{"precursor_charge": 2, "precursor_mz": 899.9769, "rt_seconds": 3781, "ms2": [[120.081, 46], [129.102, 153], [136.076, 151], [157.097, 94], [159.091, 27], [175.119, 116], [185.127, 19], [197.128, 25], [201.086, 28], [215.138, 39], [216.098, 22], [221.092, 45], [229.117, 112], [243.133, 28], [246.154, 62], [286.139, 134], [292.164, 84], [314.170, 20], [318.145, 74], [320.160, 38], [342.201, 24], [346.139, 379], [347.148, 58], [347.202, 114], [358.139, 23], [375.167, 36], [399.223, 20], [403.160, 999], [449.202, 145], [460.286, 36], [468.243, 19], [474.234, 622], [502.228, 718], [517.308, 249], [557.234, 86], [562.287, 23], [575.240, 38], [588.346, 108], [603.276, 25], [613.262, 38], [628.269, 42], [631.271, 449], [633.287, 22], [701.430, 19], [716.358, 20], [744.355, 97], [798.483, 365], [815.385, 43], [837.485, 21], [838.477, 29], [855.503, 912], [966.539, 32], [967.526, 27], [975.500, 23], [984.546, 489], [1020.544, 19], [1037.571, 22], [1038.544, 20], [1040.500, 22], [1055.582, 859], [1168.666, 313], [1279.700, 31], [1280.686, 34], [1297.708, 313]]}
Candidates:
1) [Gln->pyro-Glu]-QAYGVEIAEGPLAGLTAR: 0.90
Formula: C80H127N21O26
Monoisotopic mass: 1797.9261 Da
Mass error: +7.3 ppm
Backbone bonds with an ion: 15 of 17
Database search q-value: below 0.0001
Stretches of unproven order: Q1-Y3
Ions assigned:
175.119,y1
246.154,y2
347.202,y3
460.286,y4
517.308,y5
588.346,y6
701.430,y7
798.483,y8
855.503,y9
984.546,y10
1055.582,y11
1168.666,y12
1297.708,y13
346.139,b3
403.160,b4
502.228,b5
631.271,b6
744.355,b7
815.385,b8
837.485,y9-H2O
838.477,y9-NH3
966.539,y10-H2O
967.526,y10-NH3
1037.571,y11-H2O
1279.700,y13-H2O
1280.686,y13-NH3
613.262,b6-H2O
318.145,a3
375.167,a4
474.234,a5
603.276,a6
716.358,a7
129.102,GV-CO internal
157.097,GV internal
185.127,IA internal
197.128,LT-H2O internal
201.086,AE internal
215.138,LT internal
221.092,YG internal
229.117,VE internal
243.133,EI internal
286.139,GVE internal
314.170,EIA internal
320.160,YGV internal
342.201,VEI internal
399.223,GVEI internal
449.202,YGVE internal
136.076,immonium Y

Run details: Enzyme: trypsin. Instrument and fragmentation method: Q Exactive, HCD.